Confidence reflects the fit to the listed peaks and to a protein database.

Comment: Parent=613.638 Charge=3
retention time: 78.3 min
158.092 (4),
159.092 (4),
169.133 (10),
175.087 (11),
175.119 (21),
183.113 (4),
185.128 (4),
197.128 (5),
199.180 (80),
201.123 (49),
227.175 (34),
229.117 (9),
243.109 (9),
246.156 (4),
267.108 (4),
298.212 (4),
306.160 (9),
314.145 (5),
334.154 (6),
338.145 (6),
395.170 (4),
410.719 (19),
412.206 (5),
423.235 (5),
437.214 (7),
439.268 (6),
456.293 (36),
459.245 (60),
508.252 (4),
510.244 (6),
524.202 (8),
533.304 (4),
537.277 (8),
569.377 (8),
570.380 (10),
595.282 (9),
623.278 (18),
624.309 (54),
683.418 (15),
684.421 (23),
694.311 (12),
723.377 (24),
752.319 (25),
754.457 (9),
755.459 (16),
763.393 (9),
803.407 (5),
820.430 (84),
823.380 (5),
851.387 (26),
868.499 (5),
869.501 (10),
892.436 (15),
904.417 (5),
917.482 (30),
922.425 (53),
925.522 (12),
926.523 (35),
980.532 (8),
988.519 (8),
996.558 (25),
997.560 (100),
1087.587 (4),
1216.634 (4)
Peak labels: 175.119 y1; 423.235 y3; 537.277 y4; 624.309 y5; 723.377 y6; 820.430 y7; 410.719 y7^2; 917.482 y8; 459.245 y8^2; 988.519 y9; 1087.587 y10; 1216.634 y11; 229.117 b2; 623.278 b6; 752.319 b7; 851.387 b8; 922.425 b9; 510.244 b10^2; 158.092 y1-NH3; 803.407 y7-NH3; 904.417 b9-H2O; 201.123 a2; 595.282 a6; 169.133 int PV-CO; 197.128 int PV; 267.108 int HE; 338.145 int EAH; 437.214 int AHEV
Putative peptide: DLGEAHEVAPPVSNFTR
Estimated confidence: 99%
PTMs: none | Monoisotopic mass: 1837.8959 Da | Share of listed intensity explained: 50% | Bond coverage: 11 of 16 | Order taken from the database: D1-L2, G3-H6, F15-T16

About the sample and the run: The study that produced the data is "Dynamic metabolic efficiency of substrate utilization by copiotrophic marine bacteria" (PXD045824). Organisms in this study: Alteromonas macleodii and Ruegeria pomeroyi DSS-3. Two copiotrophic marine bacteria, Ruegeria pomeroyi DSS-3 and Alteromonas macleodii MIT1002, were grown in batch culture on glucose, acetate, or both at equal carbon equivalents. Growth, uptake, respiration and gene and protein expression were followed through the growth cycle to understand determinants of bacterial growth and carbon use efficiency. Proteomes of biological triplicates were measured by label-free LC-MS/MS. Recorded for this sample: strain: DSS-3; material: cells; medium: acetate. Proteolytic enzyme: trypsin. Spectrometer: Orbitrap Fusion.